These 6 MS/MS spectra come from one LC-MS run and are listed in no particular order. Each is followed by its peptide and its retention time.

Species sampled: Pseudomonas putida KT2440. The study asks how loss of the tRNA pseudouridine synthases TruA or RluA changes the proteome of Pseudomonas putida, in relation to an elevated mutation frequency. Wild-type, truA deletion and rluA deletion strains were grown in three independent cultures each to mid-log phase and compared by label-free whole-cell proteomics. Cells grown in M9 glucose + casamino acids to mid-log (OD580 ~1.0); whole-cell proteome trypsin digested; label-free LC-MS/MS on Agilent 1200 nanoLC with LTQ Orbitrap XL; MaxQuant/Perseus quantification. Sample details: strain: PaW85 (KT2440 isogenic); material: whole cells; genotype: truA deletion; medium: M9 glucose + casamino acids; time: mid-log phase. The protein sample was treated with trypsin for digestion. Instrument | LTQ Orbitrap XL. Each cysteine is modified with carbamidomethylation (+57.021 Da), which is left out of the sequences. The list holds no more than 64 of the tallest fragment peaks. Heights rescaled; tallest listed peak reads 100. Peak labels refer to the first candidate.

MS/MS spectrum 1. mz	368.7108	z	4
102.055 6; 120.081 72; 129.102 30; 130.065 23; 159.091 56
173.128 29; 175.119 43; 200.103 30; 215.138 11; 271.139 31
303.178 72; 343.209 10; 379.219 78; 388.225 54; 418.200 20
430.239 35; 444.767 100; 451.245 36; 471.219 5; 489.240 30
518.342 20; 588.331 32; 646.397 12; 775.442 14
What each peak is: y1 +R (175.119), y4 +SKK (518.342), y5 +Q (646.397), y6 +E (775.442), y6^2 (388.225), y7^2 +I (444.767), b2 +AQ (200.103), b3 +A (271.139), b5 +AE (471.219), y6-H2O^2 (379.219), immonium E (102.055)
Sequence: AQAAEIIEQSKKR (firm, 99%)
Eluted at 53.1 min

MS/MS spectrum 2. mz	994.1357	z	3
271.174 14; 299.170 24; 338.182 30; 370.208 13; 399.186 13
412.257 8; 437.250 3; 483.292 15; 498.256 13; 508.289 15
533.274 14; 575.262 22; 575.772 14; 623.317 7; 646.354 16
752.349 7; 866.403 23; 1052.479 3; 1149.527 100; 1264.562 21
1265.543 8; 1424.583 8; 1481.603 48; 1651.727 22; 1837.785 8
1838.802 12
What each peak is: y2 +YR (338.182), y3 +V (437.250), y4 +A (508.289), y5 +D (623.317), y6 +E (752.349), y7 +N (866.403), y8 +W (1052.479), y9 +P (1149.527), y9^2 (575.262), y10 +D (1264.562), y11 +C (1424.583), y12 +G (1481.603), y14 +GL (1651.727), y15 +W (1837.785), b4 (299.170), b5 +I (412.257), b6 +A (483.292), b7 +Y (646.354), a4 (271.174), int PTEA (399.186), int PTEAV (498.256), y15 isotope (1838.802)
Sequence: AGAVIAYPTEAVWGLGCDPWNEDAVYR (firm, 99%)
Eluted at 233.9 min

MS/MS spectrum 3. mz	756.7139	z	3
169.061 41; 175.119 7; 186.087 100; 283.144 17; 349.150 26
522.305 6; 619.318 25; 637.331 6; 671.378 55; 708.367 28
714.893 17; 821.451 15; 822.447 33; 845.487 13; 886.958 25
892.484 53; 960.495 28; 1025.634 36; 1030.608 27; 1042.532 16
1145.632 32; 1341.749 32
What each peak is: y1 +R (175.119), y5 (619.318), y7 +LI (845.487), y9 +GK (1030.608), y10 +D (1145.632), y12 +PV (1341.749), y12^2 (671.378), y13^2 +S (714.893), y15^2 +NT (822.447), y16^2 +E (886.958), y17^2 +F (960.495), b2 +GQ (186.087), b3 +Y (349.150), b2-NH3 (169.061)
Sequence: GQYFENTSPVDGKLIAEFPR (firm, 99%)
Eluted at 172.2 min

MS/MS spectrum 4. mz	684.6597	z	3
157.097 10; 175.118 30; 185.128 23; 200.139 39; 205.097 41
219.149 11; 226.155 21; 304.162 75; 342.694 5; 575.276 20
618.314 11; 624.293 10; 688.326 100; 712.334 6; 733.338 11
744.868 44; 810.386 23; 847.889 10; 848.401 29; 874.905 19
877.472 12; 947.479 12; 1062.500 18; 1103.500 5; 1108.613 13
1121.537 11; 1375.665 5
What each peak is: y1 +R (175.118), y5 (618.314), y6 +D (733.338), y8 +TI (947.479), y9 +D (1062.500), y11^2 +NA (624.293), y13 +GA (1375.665), y13^2 (688.326), y14^2 +I (744.868), y15^2 +M (810.386), y16^2 +E (874.905), b2 +FG (205.097), b3 +V (304.162), int GV (157.097), int KA (200.139)
Sequence: FGVEMIGANADTIDKAEDR (firm, 99%)
Eluted at 146.1 min

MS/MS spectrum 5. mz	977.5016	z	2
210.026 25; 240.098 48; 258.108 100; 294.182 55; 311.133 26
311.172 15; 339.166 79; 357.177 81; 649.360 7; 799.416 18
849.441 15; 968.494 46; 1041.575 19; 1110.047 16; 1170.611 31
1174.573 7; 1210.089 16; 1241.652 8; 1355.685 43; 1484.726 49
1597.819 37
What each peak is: y2 +FK (294.182), y5 +QQV (649.360), y8 +TYK (1041.575), y9 +E (1170.611), y10 +A (1241.652), y11 +N (1355.685), y12 +E (1484.726), y13 +L (1597.819), y13^2 (799.416), b2 +EQ (258.108), b3 +V (357.177), b2-H2O (240.098), b3-H2O (339.166), precursor-H2O^2 (968.494)
Sequence: EQVLENAETYKQQVFK (firm, 99%)
Eluted at 130.1 min

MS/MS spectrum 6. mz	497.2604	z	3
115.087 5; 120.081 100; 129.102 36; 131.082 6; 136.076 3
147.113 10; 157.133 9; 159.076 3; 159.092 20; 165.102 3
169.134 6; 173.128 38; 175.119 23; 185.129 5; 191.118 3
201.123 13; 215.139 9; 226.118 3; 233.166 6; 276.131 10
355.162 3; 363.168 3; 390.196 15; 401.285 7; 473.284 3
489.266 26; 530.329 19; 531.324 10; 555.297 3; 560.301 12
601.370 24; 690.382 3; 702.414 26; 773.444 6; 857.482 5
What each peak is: y1 +R (175.119), y3 +LL (401.285), y4 +E (530.329), y5 +A (601.370), y6 +T (702.414), y7 +A (773.444), b2 +FQ (276.131), b3 +S (363.168), y10-H2O^2 (555.297), int PQ (226.118), int PQE (355.162), immonium F (120.081)
Sequence: FQSPQEATAELLR (firm, 99%)
Eluted at 156.5 min